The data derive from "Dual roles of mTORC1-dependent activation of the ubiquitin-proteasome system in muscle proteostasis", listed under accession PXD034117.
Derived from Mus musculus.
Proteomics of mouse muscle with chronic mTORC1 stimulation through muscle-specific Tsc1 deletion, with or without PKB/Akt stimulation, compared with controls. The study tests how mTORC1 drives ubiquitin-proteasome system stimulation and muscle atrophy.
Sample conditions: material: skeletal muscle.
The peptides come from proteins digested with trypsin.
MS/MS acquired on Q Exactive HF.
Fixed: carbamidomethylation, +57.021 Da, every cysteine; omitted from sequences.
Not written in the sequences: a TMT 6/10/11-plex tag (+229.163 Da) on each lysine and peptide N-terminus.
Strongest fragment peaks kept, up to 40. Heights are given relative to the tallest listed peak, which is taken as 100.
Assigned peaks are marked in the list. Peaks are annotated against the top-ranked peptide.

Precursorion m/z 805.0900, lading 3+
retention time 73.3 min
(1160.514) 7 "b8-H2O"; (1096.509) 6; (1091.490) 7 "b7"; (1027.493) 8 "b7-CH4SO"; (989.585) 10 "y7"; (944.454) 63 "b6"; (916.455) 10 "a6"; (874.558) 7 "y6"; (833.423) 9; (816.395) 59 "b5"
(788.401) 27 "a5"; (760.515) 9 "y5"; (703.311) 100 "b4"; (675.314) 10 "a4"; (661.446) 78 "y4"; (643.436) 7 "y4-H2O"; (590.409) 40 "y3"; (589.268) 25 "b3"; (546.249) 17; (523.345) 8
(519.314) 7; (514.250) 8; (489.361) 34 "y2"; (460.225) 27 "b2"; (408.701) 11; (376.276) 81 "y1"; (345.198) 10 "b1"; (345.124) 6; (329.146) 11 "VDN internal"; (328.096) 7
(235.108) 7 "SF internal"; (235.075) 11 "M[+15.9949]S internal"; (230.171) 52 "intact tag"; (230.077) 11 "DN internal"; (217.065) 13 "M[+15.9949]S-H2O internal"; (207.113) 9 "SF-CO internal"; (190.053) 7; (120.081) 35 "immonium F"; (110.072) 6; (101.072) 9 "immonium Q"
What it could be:
1. DDENLQM[+15.9949]SFVDNVATLK: 0.90
PTMs: oxidation on M7 | Theoretical neutral mass: 2412.2248 Da | Error: +9.7 ppm | Matched intensity: 90% | Source protein: Titin (Ttn, A2ASS6) | Position in protein: 7105-7121 | Organism: Mus musculus | Measured neutral mass: 2412.248 Da